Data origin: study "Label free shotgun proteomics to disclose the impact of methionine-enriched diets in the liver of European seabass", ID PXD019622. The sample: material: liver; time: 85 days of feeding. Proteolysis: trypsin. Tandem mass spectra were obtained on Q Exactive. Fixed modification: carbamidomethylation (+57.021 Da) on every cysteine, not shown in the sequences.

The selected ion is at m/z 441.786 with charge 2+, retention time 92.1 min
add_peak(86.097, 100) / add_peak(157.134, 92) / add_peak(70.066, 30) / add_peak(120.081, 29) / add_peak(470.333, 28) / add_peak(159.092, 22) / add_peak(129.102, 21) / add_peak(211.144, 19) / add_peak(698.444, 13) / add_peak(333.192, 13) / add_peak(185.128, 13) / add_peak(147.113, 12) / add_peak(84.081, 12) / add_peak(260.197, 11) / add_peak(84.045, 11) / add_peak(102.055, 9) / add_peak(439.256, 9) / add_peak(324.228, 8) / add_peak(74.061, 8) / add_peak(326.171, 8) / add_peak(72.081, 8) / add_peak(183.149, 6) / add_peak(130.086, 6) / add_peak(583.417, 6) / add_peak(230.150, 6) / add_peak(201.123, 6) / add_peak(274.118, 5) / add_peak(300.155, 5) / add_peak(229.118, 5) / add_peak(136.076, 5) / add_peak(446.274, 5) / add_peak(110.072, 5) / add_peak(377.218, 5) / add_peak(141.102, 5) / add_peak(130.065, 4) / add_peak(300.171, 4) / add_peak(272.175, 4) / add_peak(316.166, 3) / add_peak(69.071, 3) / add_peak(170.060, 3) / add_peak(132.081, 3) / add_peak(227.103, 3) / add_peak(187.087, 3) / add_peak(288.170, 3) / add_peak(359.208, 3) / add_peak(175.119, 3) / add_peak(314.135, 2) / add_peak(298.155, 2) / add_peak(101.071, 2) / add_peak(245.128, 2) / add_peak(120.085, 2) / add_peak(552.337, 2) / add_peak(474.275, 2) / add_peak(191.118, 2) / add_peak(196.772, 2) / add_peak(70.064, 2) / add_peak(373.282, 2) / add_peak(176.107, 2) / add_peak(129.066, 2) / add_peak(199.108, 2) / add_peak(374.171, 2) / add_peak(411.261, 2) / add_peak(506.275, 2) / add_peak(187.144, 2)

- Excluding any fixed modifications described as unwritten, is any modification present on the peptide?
  No reportable modification.

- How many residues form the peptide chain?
  Its length is 8 residues.

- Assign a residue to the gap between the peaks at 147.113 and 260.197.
  The difference is 113.084, which corresponds to leucine or isoleucine (L/I), residue mass 113.084.

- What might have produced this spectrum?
  AIDIPLIK
Match probability: 0.99
Alternatives: none in contention

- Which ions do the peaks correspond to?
  86.097 -> L/I immonium | 157.134 -> a2 | 70.066 -> P immonium | 470.333 -> y4 | 129.102 -> y1-H2O | 211.144 -> int(IP) | 698.444 -> y6 | 185.128 -> b2 | 147.113 -> y1 | 84.081 -> K-NH3 immonium | 260.197 -> y2 | 439.256 -> int(IDIP) | 324.228 -> int(IPL) | 326.171 -> int(DIP) | 183.149 -> int(IP-CO) | 130.086 -> y1-NH3 | 583.417 -> y5 | 201.123 -> int(ID-CO) | 300.155 -> b3 | 229.118 -> int(ID) | 373.282 -> y3

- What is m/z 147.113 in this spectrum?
  The ion at m/z 147.113 is y1, corresponding to the last residue (K), charge 1+.

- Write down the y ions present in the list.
  y1, y2, y3, y4, y5 and y6.

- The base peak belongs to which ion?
  The peak at m/z 86.097 is assigned to L/I immonium, which represents the immonium ion of leucine or isoleucine.

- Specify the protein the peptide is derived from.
  Pre-mRNA-processing-splicing factor 8 (prpf8, A0A8C4GJJ1), residues 424 to 431.